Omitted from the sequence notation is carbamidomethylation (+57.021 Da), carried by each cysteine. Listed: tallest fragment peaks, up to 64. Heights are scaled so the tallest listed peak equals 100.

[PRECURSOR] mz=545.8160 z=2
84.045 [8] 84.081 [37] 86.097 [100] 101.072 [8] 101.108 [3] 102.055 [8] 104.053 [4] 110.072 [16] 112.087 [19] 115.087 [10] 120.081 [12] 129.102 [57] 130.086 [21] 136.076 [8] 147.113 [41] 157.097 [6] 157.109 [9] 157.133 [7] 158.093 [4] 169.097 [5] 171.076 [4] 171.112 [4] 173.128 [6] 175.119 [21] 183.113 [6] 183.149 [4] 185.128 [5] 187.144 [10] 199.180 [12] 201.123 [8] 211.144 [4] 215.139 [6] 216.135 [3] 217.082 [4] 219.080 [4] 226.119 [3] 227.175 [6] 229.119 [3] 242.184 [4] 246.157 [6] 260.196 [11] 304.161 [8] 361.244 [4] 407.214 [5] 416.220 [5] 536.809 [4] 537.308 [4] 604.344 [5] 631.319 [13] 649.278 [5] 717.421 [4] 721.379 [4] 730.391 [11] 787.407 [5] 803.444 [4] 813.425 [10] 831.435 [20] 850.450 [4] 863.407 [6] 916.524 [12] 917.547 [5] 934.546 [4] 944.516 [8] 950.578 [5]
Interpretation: RPTFEVTLK (very high, 99%)
Modifications: none; Intensity explained: 69%; Backbone bonds with an ion: 4 of 8; Observed mass: 1089.617 Da
Ions assigned: immonium E-18 (84.045), immonium K-17 (84.081), immonium L/I (86.097), immonium K (101.108), immonium E (102.055), immonium R-17 (112.087), immonium F (120.081), y1-18 (129.102), y1-17 (130.086), y1 (147.113), VT-28 internal (173.128), VT-18 internal (183.113), TL-28 internal (187.144), VT internal (201.123), TL internal (215.139), EV internal (229.119), y2-18 (242.184), y2 (260.196), y3 (361.244), b7-18^2+ (407.214), b7^2+ (416.220), precursor-18^2+ (536.809), precursor-18^2+ isotope (537.308), b5 (631.319), b6 (730.391), a7 (803.444), b7-18 (813.425), b7 (831.435), a8 (916.524), b8 (944.516)

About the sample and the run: Sampled organism(s): Myxococcus xanthus DK 1622. Sample details: strain: DK1622 derivative. Digestion was done with trypsin. Measured on Q Exactive.